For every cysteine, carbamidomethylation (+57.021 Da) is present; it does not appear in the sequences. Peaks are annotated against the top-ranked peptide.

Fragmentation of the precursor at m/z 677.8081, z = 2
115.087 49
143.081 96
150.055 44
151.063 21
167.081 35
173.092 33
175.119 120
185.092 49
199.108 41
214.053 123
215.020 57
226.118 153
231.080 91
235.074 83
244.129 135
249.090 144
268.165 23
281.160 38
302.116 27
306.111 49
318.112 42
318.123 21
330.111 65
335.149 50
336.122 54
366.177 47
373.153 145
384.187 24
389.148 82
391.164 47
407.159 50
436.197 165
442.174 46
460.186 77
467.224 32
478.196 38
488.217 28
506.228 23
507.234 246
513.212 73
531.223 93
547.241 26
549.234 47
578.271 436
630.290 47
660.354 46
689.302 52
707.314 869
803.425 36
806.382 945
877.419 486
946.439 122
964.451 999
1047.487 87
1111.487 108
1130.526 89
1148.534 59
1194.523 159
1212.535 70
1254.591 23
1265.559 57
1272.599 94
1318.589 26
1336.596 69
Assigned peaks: 175.119: y1 +R | 335.149: y2 +C | 436.197: y3 +T | 507.234: y4 +A | 578.271: y5 +A | 707.314: y6 +E | 806.382: y7 +V | 877.419: y8 +A | 964.451: y9 +S | 1111.487: y10 +M[Oxidation] | 1212.535: y11 +T | 143.081: b2 +AA | 244.129: b3 +T | 391.164: b4 +M[Oxidation] | 478.196: b5 +S | 549.234: b6 +A | 318.123: y2-NH3 | 689.302: y6-H2O | 946.439: y9-H2O | 1047.487: y10-CH4SO | 547.241: y10-H2O++ | 1148.534: y11-CH4SO | 1194.523: y11-H2O | 1265.559: y12-H2O | 226.118: b3-H2O | 373.153: b4-H2O | 460.186: b5-H2O | 531.223: b6-H2O | 630.290: b7-H2O | 115.087: a2 | 173.092: internal-AT | 231.080: internal-TM[Oxidation]-H2O | 235.074: internal-M[Oxidation]S | 249.090: internal-TM[Oxidation] | 306.111: internal-M[Oxidation]SA | 318.112: internal-TM[Oxidation]S-H2O | 336.122: internal-TM[Oxidation]S | 407.159: internal-ATM[Oxidation]S
Ranking:
- AATM[Oxidation]SAVEAATCR	confident, 99%
Calculated monoisotopic mass: 1353.6017 Da; Precursor mass error: -0.0 ppm; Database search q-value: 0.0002; Protein: Pyrroline-5-carboxylate reductase 3 (PYCR3, Q53H96); Residues: 255-267; Taxon: Homo sapiens

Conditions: The material is from Homo sapiens. Conditions of this sample: strain: U2OS; material: cell lysate pull-down (bound fraction); extract: nanotrap immunoprecipitation. Proteolytic enzyme: trypsin. The instrument in this experiment was Q Exactive HF. Fragments with a clear isotope pattern were recalculated as singly charged ions.